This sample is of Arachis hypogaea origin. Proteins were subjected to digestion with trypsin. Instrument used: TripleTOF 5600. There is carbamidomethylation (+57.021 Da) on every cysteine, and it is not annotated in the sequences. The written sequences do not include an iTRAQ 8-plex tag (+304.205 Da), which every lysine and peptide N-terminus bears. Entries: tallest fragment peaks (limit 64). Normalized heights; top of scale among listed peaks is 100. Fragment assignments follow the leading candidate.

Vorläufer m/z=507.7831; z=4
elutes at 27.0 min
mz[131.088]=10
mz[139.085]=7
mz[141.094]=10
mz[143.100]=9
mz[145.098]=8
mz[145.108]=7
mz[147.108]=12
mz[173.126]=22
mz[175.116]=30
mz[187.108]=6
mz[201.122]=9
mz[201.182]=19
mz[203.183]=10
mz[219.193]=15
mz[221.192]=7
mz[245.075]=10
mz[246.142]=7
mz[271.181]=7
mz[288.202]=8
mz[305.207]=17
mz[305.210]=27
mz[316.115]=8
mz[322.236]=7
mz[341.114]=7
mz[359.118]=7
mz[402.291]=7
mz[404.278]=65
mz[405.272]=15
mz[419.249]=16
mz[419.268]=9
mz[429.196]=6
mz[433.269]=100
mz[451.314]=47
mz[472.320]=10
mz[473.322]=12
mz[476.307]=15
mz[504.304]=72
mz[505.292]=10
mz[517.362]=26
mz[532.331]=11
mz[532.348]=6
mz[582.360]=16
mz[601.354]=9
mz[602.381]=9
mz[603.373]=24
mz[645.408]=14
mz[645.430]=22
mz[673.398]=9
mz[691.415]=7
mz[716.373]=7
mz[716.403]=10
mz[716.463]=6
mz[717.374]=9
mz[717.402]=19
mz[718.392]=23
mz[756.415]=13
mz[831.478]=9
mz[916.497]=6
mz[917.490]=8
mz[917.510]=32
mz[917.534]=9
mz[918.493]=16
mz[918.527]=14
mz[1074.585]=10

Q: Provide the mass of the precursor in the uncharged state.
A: 2027.103 Da. Working: subtract the proton mass 1.00728 from the m/z, then multiply by 4.

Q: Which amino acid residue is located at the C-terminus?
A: Lysine, i.e. K.

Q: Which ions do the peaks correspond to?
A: 451.314 -> y1 +K, 582.360 -> y2 +M, 756.415 -> y4 +SS, 404.278 -> b1 +V, 517.362 -> b2 +L, 645.430 -> b3 +Q, 716.463 -> b4 +A, 1074.585 -> b7 +QDD, 419.249 -> y5-H2O^2, 359.118 -> int QDD, 429.196 -> int DDVV, 305.210 -> cleaved tag

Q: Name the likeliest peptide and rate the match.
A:
* VLQAQDDVVSSMK: 99%

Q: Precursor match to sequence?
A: The error is -7.4 ppm relative to the theoretical m/z of 507.7868.

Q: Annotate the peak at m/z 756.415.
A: At m/z 756.415: y4, corresponding to the last 4 residues (SSMK), charge 1+.

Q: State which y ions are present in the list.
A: y1, y2 and y4.